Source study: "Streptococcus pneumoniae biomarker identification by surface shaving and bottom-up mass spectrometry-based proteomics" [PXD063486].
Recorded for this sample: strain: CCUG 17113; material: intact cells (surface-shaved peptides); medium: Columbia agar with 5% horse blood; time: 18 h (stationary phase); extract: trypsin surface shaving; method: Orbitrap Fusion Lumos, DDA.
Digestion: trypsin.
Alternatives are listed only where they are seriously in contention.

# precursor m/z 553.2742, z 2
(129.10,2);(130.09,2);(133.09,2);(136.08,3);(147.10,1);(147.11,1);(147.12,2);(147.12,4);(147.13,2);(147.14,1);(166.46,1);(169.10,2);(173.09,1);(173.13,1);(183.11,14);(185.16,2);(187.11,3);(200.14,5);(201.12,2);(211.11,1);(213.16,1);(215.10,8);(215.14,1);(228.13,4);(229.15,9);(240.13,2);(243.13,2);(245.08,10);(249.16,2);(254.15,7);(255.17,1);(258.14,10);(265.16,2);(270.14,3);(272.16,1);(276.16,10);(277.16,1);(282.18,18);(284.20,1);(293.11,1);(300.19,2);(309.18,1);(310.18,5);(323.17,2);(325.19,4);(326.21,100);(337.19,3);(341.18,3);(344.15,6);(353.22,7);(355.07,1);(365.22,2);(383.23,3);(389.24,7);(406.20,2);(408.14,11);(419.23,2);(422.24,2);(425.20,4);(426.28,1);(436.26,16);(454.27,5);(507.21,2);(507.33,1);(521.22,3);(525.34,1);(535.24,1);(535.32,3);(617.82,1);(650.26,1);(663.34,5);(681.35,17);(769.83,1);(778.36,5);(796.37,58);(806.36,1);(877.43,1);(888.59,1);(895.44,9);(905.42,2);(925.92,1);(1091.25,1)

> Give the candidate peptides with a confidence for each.
[-17.0265]-QVVDEYIEK [99%]

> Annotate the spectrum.
| m/z | ion |
|---|---|
| 129.10 | y(1)-H2O |
| 130.09 | y(1)-NH3 |
| 136.08 | Imm-Y |
| 183.11 | a(2) |
| 211.11 | b(2) |
| 258.14 | y(2)-H2O |
| 276.16 | y(2) |
| 282.18 | a(3) |
| 310.18 | b(3) |
| 344.15 | int VDE |
| 389.24 | y(3) |
| 406.20 | int EYI |
| 408.14 | int DEY |
| 425.20 | b(4) |
| 507.21 | int VDEY |
| 521.22 | int DEYI |
| 535.24 | int EYIE |
| 663.34 | y(5)-H2O |
| 681.35 | y(5) |
| 778.36 | y(6)-H2O |
| 796.37 | y(6) |
| 877.43 | y(7)-H2O |
| 895.44 | y(7) |

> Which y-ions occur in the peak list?
y2, y3, y5, y6 and y7.

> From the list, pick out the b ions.
b2, b3 and b4.